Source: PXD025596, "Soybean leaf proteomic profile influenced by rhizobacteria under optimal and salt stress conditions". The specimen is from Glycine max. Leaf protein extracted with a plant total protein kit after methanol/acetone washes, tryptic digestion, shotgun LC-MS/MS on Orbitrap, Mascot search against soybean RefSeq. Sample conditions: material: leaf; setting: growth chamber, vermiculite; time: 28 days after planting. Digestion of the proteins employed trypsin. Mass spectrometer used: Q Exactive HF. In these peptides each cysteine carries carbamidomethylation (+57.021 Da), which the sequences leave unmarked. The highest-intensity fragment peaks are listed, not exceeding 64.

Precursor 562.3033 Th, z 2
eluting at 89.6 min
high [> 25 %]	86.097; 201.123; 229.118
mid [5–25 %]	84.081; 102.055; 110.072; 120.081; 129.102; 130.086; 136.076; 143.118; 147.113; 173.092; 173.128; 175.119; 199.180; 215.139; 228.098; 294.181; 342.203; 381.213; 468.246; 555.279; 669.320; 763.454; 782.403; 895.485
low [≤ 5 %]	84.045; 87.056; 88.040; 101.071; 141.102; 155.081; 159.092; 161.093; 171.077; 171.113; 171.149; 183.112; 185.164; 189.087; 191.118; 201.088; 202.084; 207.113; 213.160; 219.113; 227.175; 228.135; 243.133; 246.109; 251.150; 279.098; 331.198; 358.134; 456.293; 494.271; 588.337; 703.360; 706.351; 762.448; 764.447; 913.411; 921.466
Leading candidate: DLILNSSSFK - 0.99
Chemical formula: C50H82N12O17 | Monoisotopic mass: 1122.5921 Da | Mass error: -0.0 ppm | Explained intensity: 69% | Backbone bonds with an ion: 8 of 9 | Observed mass: 1122.592 Da | Residues whose order the peaks leave open: D1-L2
What each peak is: 84.081 is Imm-K-NH3, 86.097 is Imm-L/I, 87.056 is Imm-N, 88.040 is a1, 120.081 is Imm-F, 129.102 is y1-H2O, 130.086 is y1-NH3, 147.113 is y1, 199.180 is LI-CO internal, 201.123 is a2, 202.084 is NS internal, 227.175 is LI internal, 228.135 is LN internal, 229.118 is b2, 294.181 is y2, 342.203 is b3, 381.213 is y3, 468.246 is y4, 555.279 is y5, 669.320 is y6, 782.403 is y7, 895.485 is y8